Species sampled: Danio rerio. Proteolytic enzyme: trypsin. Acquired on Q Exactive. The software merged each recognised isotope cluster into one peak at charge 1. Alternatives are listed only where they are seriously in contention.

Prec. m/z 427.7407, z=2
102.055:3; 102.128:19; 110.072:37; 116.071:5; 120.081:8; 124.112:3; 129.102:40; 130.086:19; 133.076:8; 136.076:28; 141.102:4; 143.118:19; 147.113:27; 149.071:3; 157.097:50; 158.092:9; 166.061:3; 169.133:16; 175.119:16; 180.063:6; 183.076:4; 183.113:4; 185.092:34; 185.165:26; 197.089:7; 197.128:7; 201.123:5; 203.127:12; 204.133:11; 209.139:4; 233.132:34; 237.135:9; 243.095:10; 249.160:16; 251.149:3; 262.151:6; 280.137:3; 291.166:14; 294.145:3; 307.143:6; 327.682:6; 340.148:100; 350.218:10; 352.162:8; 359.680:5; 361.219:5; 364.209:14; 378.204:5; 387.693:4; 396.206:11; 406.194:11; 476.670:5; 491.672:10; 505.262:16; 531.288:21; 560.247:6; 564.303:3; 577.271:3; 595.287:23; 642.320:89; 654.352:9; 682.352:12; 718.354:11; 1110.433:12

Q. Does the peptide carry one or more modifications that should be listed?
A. No.

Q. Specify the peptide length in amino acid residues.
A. 8 amino acid residues.

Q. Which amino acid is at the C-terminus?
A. Lysine, i.e. K.

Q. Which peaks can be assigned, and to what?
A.
- 110.072: imm(H)
- 129.102: y1-H2O
- 130.086: y1-NH3
- 147.113: y1
- 185.165: a2
- 204.133: y2
- 291.166: y3
- 350.218: b3
- 352.162: internal HVD
- 378.204: y7 2+
- 406.194: y4
- 505.262: y5
- 642.320: y6

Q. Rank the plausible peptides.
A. VIHVDSGK (99%)